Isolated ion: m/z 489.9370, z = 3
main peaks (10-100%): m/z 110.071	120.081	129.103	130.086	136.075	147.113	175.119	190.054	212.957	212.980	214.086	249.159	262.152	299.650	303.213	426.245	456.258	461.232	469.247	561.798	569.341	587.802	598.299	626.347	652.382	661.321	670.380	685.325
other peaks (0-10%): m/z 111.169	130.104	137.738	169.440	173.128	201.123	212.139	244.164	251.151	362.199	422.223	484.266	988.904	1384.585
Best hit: LRDALTLSHDAQK, probability 0.99
Mods: none | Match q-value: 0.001 | Source protein: Transmembrane protein 177 (TMEM177, E1BDP4) | Residues the ladder does not order: L1-A4, A11-Q12
Fragment ions: 110.071 immonium H | 129.103 y1-H2O | 130.086 y1-NH3 | 130.104 y1-H2O isotope | 147.113 y1 | 299.650 y5(2+) | 456.258 b4 | 461.232 y4 | 484.266 precursor-NH3(3+) | 561.798 b10(2+) | 569.341 b5 | 598.299 y5 | 652.382 b6-H2O | 670.380 b6 | 685.325 y6

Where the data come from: Sample species: Bos taurus. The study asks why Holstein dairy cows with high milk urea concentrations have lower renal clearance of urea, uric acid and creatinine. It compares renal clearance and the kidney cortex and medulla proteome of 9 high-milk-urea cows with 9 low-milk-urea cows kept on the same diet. Recorded for this sample: strain: German Holstein; material: kidney cortex and medulla; medium: total mixed ration, 15% crude protein. The proteins underwent trypsin digestion. The instrument was Q Exactive HF.